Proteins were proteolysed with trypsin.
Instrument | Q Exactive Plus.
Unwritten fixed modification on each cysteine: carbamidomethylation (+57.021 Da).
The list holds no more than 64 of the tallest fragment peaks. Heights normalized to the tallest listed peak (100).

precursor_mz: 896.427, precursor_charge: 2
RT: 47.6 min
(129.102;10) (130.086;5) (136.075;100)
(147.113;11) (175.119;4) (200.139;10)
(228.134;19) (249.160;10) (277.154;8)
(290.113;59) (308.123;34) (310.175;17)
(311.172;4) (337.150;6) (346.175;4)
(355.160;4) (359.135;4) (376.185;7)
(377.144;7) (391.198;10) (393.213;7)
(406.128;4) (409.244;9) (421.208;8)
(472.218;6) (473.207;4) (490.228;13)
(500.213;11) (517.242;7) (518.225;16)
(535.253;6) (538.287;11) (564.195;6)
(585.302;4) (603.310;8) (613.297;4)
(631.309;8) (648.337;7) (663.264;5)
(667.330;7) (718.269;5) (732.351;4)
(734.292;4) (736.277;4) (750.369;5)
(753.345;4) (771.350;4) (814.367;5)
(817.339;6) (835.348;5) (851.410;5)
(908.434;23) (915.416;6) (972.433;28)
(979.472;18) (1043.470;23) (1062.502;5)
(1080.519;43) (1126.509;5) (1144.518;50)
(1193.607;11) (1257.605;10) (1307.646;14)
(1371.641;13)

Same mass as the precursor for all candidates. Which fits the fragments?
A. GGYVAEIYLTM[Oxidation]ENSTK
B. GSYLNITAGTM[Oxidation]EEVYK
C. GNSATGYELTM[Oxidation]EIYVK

GSYLNITAGTM[Oxidation]EEVYK, listed as B. The b and y ions that match come to 1 for A, 16 for B and 2 for C.

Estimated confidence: 0.99
Fragment assignments:
- y1-18, 129.102
- y1-17, 130.086
- Imm-Y, 136.075
- y1, 147.113
- internal LN-28, 200.139
- internal LN, 228.134
- internal YL-28, 249.160
- internal YL, 277.154
- b3-18, 290.113
- b3, 308.123
- y2, 310.175
- internal YLN, 391.198
- a4, 393.213
- internal M[Oxidation]EE, 406.128
- y3, 409.244
- b4, 421.208
- b5-18, 517.242
- b5-17, 518.225
- b5, 535.253
- y4, 538.287
- b6-17, 631.309
- b6, 648.337
- y5, 667.330
- b7-17, 732.351
- y6-64, 750.369
- y6, 814.367
- y7-64, 851.410
- y8-64, 908.434
- y7, 915.416
- y8, 972.433
- y9-64, 979.472
- y9, 1043.470
- y10-64, 1080.519
- y10-18, 1126.509
- y10, 1144.518
- y11-64, 1193.607
- y11, 1257.605
- y12-64, 1307.646
- y12, 1371.641